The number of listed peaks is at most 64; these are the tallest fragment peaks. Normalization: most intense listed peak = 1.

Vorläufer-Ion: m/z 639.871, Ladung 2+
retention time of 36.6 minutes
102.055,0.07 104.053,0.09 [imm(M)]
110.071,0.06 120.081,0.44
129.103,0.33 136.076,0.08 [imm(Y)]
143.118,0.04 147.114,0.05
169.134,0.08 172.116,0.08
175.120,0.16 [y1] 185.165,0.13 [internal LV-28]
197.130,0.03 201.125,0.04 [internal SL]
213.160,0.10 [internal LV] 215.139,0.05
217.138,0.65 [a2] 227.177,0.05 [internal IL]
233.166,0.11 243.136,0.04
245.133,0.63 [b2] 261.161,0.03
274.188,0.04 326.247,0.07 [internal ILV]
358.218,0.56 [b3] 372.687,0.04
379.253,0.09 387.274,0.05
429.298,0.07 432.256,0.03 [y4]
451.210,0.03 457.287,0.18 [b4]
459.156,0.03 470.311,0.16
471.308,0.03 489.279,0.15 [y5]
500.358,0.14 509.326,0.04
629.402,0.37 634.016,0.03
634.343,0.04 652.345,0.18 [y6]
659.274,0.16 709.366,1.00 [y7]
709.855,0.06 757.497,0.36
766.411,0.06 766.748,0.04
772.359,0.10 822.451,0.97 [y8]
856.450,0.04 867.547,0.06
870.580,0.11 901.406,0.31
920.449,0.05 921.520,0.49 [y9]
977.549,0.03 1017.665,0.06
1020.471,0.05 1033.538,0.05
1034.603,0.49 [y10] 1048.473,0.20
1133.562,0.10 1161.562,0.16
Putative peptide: MILVIGYGSLGR, very strong, 99%
Modifications: none
Calculated monoisotopic mass: 1277.7166 Da
Explained intensity: 57%
Bonds covered: 8 of 11
Source protein: Phosphoesterase, RecJ-like:TrkA-N:Phosphoesterase, DHHA1 (MMP0285, Q6M0I5)
Residues: 1-12
Species: Methanococcus maripaludis
Neutral mass: 1277.727 Da
Likely interfering peptide: GENRSDIEFLKELIVR, charge 3, m/z 640.02; its peaks: y2 274.19, y3 387.27, y4 500.36, y5 629.40, b6 659.27, y6 757.50, b7 772.36, y7 870.58, b8 901.41, b9 1048.47, b10 1161.56

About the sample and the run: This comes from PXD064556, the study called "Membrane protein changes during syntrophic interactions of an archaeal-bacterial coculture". The study's record names Nitratidesulfovibrio vulgaris str. Hildenborough and Methanococcus maripaludis S2. Experimental condition: material: whole cells; medium: CCMA medium, anaerobic, 37 °C; time: stationary phase. Enzyme: trypsin. Spectra were recorded on Orbitrap Exploris 480 using HCD fragmentation.